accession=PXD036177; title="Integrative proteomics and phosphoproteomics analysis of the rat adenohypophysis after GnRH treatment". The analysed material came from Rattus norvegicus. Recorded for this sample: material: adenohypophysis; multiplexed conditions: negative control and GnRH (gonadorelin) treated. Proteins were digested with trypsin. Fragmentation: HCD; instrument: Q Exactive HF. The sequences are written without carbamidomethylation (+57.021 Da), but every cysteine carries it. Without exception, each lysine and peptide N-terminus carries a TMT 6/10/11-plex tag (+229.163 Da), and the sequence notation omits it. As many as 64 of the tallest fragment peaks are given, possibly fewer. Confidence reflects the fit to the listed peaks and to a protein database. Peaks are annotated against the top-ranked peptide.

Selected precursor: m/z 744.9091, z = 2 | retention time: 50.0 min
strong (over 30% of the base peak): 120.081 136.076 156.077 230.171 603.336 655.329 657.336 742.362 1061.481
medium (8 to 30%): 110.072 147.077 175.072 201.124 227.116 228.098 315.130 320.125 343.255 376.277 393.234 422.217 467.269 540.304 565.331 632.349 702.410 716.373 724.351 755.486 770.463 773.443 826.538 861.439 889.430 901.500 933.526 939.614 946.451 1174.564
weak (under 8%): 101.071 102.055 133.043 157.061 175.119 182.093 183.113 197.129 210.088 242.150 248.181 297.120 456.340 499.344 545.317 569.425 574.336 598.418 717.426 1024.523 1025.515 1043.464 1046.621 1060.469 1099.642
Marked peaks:
y(1) 156.08
y(2) 227.12
b(1) 343.26
b(2) 456.34
b(3) 569.43
b(5) 755.49
b(6) 826.54
b(7) 939.61
b(8) 1099.64
H immonium 110.07
C(cam) immonium 133.04
Y immonium 136.08
whole tag 230.17
Leading candidate: LILADALCYAH [fairly confident, 95%]
Calculated mass: 1487.8009 Da
Cleavages seen: 9 of 10
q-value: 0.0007
Source protein: Cytosol aminopeptidase (Lap3, Q68FS4)
Residues: 369-379
Organism: Rattus norvegicus
Precursor neutral mass: 1487.804 Da
Order taken from the database: A4-D5